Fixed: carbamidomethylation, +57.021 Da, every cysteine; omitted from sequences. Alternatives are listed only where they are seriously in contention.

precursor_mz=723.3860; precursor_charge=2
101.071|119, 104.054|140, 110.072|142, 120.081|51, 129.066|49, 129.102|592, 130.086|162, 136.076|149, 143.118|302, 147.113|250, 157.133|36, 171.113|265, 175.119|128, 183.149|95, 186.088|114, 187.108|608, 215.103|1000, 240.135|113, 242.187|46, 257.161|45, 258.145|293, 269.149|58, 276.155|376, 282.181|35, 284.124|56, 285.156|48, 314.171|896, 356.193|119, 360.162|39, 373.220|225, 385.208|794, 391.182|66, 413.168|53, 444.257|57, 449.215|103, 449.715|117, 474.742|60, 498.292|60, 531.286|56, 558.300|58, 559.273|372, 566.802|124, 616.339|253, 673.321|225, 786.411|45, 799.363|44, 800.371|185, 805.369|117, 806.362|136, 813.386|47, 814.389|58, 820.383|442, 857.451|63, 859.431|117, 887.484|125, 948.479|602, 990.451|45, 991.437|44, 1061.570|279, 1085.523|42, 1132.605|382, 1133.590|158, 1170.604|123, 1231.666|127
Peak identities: 147.113 y1 +K | 276.155 y2 +E | 391.182 y3 +D | 559.273 y5 +PA | 673.321 y6 +N | 820.383 y7 +F | 948.479 y8 +K | 474.742 y8(2+) | 1061.570 y9 +I | 531.286 y9(2+) | 1132.605 y10 +A | 566.802 y10(2+) | 1231.666 y11 +V | 616.339 y11(2+) | 215.103 b2 +DV | 314.171 b3 +V | 385.208 b4 +A | 498.292 b5 +I | 444.257 b8(2+) +KFN | 1170.604 b11 +PAD | 129.102 y1-H2O | 130.086 y1-NH3 | 258.145 y2-H2O | 187.108 a2 | 143.118 VA-CO internal | 171.113 VA internal | 242.187 IK internal | 284.124 PAD internal | 413.168 PADE internal | 120.081 imm. F
Hits:
1. DVVAIKFNPADEK: very strong
PTMs: none | Theoretical neutral mass: 1444.7562 Da | Error: +0.9 ppm | Intensity explained: 74% | Protein: Beta-barrel assembly machine (BAM) protein BamE (bamE, A0A0H3C826) | Organism: Caulobacter vibrioides | Order taken from the database: D1-V2, P9-A10

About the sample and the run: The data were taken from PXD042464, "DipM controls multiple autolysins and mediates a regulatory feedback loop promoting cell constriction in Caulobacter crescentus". Species sampled: Caulobacter vibrioides. Conditions of this sample: strain: NA1000 derivative; material: cells; extract: anti-FLAG co-immunoprecipitation after formaldehyde crosslinking. The digestion used trypsin. Instrument and fragmentation method: Q Exactive Plus, HCD.